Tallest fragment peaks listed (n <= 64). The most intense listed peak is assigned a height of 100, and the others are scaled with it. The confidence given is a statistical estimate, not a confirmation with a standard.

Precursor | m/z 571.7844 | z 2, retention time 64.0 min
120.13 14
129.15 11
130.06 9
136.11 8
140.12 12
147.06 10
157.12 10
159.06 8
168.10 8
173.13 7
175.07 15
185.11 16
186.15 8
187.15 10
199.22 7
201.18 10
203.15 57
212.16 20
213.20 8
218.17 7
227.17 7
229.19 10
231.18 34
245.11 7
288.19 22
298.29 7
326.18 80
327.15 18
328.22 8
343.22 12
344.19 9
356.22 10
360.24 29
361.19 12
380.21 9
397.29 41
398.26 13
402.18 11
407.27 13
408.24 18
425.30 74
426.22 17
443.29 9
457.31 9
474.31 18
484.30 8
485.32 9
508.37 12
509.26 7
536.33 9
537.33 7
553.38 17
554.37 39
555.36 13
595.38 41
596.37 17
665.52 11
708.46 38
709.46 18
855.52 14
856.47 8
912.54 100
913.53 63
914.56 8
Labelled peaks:
mz,ion
175.07,y1 +R
508.37,y3 +FW
595.38,y4 +S
298.29,y4^2
708.46,y5 +L
855.52,y6 +F
912.54,y7 +G
231.18,b2 +TE
288.19,b3 +G
157.12,y1-H2O
343.22,y2-H2O
203.15,a2
407.27,a4
120.13,immonium F
159.06,immonium W
596.37,y4+i
709.46,y5+i
856.47,y6+i
913.53,y7+i
Possible identities:
1) TEGFLSFWR - 99%
Modified residues: none | Elemental formula: C55H75N13O14 | Calculated monoisotopic mass: 1141.5556 Da | Bonds covered: 6 of 8 | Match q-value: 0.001 | Taxon: Exaiptasia diaphana | Neutral mass: 1141.554 Da | Order not shown by the fragments: T1-E2, F7-W8

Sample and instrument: Species: Exaiptasia diaphana. Recorded for this sample: material: host tissue fraction (symbionts removed). Protease used: trypsin. The spectra come from Orbitrap Fusion Lumos, and fragmentation was by HCD. Fragments were measured at unit resolution, so match them within 0.5 m/z.